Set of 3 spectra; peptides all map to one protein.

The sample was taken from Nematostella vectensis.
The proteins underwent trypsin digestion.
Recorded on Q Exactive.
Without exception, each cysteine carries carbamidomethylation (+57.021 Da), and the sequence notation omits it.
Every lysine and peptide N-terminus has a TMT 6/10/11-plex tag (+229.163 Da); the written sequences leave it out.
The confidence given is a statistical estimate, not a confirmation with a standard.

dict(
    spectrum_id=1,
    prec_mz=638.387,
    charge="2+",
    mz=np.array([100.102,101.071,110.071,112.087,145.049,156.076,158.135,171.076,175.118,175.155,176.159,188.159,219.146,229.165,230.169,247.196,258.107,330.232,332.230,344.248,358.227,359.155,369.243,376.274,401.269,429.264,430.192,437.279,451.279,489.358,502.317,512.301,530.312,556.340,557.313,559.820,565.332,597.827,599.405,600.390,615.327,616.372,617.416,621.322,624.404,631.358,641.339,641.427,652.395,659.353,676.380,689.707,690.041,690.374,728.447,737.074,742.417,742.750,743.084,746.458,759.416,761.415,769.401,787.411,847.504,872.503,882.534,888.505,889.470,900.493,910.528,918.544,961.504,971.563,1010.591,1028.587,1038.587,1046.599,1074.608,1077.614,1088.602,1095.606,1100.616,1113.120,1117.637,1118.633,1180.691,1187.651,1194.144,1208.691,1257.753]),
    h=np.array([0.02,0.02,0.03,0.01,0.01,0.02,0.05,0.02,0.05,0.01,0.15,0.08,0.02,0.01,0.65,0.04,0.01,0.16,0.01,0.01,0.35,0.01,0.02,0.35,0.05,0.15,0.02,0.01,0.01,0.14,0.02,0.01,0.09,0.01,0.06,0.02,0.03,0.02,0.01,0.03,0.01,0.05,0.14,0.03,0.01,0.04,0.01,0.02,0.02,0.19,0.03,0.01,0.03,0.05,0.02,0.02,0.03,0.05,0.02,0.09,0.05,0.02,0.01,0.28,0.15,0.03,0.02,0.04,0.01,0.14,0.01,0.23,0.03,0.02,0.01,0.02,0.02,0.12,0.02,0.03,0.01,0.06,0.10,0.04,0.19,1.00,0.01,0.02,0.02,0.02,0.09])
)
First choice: QATEQIK
Probability: 99%
Not ruled out: none
Ions assigned: immonium Q = 101.071 | cleaved tag = 230.169 | int(EQ) = 258.107 | a1 = 330.232 | b1 = 358.227 | int(TEQ) = 359.155 | y1 = 376.274 | a2 = 401.269 | b2 = 429.264 | int(ATEQ) = 430.192 | y2 = 489.358 | a3 = 502.317 | b3-H2O = 512.301 | b3 = 530.312 | y3-H2O = 599.405 | y3-NH3 = 600.390 | y3 = 617.416 | a4 = 631.358 | b4-H2O = 641.339 | b4 = 659.353 | y4-H2O = 728.447 | y4 = 746.458 | a5 = 759.416 | b5-H2O = 769.401 | b5 = 787.411 | y5 = 847.504 | a6 = 872.503 | b6 = 900.493 | y6 = 918.544

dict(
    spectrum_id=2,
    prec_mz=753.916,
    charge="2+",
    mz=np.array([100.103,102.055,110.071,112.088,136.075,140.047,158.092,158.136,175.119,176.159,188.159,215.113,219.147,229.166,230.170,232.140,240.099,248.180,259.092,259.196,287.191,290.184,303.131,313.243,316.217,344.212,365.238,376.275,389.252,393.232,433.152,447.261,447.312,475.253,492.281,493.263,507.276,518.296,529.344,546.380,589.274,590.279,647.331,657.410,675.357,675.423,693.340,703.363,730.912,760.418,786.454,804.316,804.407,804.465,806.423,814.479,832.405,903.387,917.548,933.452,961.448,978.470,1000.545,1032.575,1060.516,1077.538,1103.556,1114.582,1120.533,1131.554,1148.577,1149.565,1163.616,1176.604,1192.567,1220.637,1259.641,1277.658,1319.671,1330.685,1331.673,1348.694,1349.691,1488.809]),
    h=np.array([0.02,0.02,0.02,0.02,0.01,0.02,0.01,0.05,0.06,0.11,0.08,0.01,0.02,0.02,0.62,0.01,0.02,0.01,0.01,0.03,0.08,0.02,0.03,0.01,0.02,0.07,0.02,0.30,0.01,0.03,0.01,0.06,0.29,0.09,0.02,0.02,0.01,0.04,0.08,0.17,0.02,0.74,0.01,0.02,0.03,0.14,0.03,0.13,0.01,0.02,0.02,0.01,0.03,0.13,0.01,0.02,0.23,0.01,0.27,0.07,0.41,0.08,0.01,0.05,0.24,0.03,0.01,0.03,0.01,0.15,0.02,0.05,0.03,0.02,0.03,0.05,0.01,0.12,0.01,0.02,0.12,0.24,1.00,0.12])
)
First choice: GGMDIEEVAK
Probability: 99%
Not ruled out: none
Ions assigned: immonium E = 102.055 | cleaved tag = 230.170 | int(EE) = 259.092 | a1 = 259.196 | b1 = 287.191 | a2 = 316.217 | b2 = 344.212 | y1 = 376.275 | a3 = 447.261 | y2 = 447.312 | b3 = 475.253 | y3 = 546.380 | b4 = 590.279 | y4-H2O = 657.410 | y4 = 675.423 | b5 = 703.363 | y5-H2O = 786.454 | a6 = 804.407 | y5 = 804.465 | b6 = 832.405 | y6 = 917.548 | a7 = 933.452 | b7 = 961.448 | y7 = 1032.575 | b8 = 1060.516 | a9 = 1103.556 | b9 = 1131.554 | y8 = 1163.616 | y9 = 1220.637

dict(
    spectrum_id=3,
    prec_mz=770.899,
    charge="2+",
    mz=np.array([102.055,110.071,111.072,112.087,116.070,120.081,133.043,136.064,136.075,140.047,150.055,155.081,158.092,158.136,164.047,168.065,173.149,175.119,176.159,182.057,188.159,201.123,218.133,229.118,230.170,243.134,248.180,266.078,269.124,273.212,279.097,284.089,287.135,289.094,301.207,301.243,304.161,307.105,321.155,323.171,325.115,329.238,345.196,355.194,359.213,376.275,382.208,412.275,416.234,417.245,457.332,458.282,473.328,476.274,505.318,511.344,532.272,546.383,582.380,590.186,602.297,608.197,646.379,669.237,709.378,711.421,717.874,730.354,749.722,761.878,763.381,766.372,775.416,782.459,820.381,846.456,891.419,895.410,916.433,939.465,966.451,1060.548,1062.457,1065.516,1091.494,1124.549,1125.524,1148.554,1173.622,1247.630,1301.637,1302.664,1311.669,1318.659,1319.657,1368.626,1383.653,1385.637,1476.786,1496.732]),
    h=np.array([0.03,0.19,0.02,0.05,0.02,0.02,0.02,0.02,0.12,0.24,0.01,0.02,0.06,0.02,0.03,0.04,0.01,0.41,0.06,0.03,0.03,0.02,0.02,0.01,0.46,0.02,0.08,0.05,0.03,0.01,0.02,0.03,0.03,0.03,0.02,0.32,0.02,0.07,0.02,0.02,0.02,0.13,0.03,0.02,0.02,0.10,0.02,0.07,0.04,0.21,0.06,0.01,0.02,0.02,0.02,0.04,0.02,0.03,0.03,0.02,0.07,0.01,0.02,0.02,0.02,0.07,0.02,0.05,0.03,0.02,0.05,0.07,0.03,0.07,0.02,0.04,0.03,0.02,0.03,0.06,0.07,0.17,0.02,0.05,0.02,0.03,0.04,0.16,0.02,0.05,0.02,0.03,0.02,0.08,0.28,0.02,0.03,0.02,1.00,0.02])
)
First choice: VM[+15.9949]VAEAYDIER
Probability: 99%
Not ruled out: none
Ions assigned: immonium E = 102.055 | immonium R-NH3 = 112.087 | immonium Y = 136.075 | y1-NH3 = 158.092 | y1 = 175.119 | cleaved tag = 230.170 | y2-NH3 = 287.135 | a1 = 301.243 | y2 = 304.161 | b1 = 329.238 | b2-CH4SO = 412.275 | y3 = 417.245 | b2 = 476.274 | b3-CH4SO = 511.344 | y4 = 532.272 | b4-CH4SO = 582.380 | b4 = 646.379 | b5-CH4SO = 711.421 | y6 = 766.372 | b5 = 775.416 | b6-CH4SO = 782.459 | b6 = 846.456 | y7 = 895.410 | y8 = 966.451 | b8-CH4SO = 1060.548 | y9 = 1065.516 | b8 = 1124.549 | y10-CH4SO = 1148.554

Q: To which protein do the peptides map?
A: Succinate--CoA ligase [GDP-forming] subunit beta, mitochondrial (NEMVEDRAFT_v1g163681, A7RX31).

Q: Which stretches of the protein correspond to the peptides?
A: VMVAEAYDIER (144-154), GGMDIEEVAK (177-186), QATEQIK (224-230).

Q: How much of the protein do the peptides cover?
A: 28 of 435 amino acid residues (6%).